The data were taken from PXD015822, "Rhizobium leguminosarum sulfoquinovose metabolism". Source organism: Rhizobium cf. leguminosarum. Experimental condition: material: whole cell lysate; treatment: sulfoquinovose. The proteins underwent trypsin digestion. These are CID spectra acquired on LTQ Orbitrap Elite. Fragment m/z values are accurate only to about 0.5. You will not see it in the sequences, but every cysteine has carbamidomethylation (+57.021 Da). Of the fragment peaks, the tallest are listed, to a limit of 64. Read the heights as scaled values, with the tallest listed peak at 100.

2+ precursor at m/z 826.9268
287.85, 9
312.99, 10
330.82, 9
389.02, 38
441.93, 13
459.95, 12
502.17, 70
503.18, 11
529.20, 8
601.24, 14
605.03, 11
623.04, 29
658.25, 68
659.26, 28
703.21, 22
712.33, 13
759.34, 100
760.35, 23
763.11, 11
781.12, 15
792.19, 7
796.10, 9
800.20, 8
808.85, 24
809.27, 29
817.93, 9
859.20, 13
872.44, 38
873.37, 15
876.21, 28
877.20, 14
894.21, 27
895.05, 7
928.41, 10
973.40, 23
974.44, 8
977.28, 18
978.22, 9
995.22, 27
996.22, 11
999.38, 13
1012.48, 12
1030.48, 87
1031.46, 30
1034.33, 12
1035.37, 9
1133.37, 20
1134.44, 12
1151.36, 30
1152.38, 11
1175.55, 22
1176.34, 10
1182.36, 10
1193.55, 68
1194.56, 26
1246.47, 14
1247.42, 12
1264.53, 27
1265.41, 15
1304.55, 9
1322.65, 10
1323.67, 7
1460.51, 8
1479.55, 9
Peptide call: NDTEYGTLTGVITLR - high
PTMs: none | Chemical formula: C71H117N19O26 | Calculated mass: 1651.8417 Da | Intensity explained: 84% | Measured neutral mass: 1651.839 Da
Peaks accounted for: b3-H2O 312.99, b3 330.82, y3 389.02, b4-H2O 441.93, b4 459.95, y4 502.17, y4 iso1 503.18, y5 601.24, b5-H2O 605.03, b5 623.04, y6 658.25, y6 iso1 659.26, y13++ 712.33, y7 759.34, y7 iso1 760.35, b7-H2O 763.11, b7 781.12, prec-H2O++ 817.93, y8 872.44, y8 iso1 873.37, b8-H2O 876.21, b8 894.21, b8 iso1 895.05, y9 973.40, y9 iso1 974.44, b9-H2O 977.28, b9 995.22, b9 iso1 996.22, y10-H2O 1012.48, y10 1030.48, y10 iso1 1031.46, b10-H2O 1034.33, b10-H2O iso1 1035.37, b11-H2O 1133.37, b11-H2O iso1 1134.44, b11 1151.36, b11 iso1 1152.38, y11-H2O 1175.55, y11 1193.55, y11 iso1 1194.56, b12-H2O 1246.47, b12 1264.53, b12 iso1 1265.41, y12-H2O 1304.55, y12 1322.65, y12 iso1 1323.67, b14-H2O 1460.51